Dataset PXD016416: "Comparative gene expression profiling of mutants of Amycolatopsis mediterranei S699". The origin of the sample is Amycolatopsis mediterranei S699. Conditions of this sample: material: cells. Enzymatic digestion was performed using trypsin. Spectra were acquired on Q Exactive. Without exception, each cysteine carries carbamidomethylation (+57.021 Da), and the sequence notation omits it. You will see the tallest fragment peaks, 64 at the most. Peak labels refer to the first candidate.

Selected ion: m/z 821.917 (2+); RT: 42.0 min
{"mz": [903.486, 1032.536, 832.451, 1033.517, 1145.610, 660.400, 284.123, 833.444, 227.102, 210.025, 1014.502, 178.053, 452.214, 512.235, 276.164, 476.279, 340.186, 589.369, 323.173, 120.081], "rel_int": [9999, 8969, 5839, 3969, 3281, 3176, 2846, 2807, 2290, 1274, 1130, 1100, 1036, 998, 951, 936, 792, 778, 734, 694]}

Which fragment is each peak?
276.164 [y2 +TR], 476.279 [y4 +TV], 589.369 [y5 +L], 660.400 [y6 +A], 832.451 [y8 +GD], 903.486 [y9 +A], 1032.536 [y10 +E], 1145.610 [y11 +L], 1014.502 [y10-H2O], 227.102 [PE internal], 284.123 [GPE internal], 340.186 [PEL internal]

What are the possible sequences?
VDGPELEAGDALTVTR
Certainty: confident, 99%
Other contenders: nothing close

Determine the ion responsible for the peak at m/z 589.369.
m/z 589.369 is due to y5, that is, the last 5 residues (LTVTR), charge 1+.

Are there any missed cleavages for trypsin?
No missed sites.

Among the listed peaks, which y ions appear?
y2, y4, y5, y6, y8, y9, y10 and y11.